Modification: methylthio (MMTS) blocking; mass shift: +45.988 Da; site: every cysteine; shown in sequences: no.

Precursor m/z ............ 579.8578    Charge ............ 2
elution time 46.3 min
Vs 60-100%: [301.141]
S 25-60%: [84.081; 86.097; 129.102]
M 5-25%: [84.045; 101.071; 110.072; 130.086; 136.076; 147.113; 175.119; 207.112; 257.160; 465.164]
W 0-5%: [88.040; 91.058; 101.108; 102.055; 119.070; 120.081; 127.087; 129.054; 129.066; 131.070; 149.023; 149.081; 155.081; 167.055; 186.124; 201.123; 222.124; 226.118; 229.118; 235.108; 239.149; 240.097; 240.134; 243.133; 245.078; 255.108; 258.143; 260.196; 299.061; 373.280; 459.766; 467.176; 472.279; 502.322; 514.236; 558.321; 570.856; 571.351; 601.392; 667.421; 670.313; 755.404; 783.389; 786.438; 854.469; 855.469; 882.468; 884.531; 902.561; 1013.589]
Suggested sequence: KQISTLDILK (55%) or none of these (45%)
Fragment annotation: 129.10 is y1-H2O, 84.08 is K-NH3 immonium, 86.10 is L/I immonium, 147.11 is y1, 101.07 is Q immonium, 130.09 is y1-NH3, 84.05 is Q-NH3 immonium, 257.16 is b2, 240.13 is b2-NH3, 260.20 is y2, 239.15 is b2-H2O, 101.11 is a1, 570.86 is prec-H2O^2, 902.56 is y8, 601.39 is y5, 1013.59 is y9-NH3, 373.28 is y3, 786.44 is b7, 88.04 is D immonium, 558.32 is b5

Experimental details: Sampled organism(s): Homo sapiens. Conditions of this sample: material: nuclear extract of leukemia cells; extract: BRD4 immunopurification, on-bead digest. Enzyme: trypsin. Acquisition details: instrument Q Exactive, fragmentation HCD.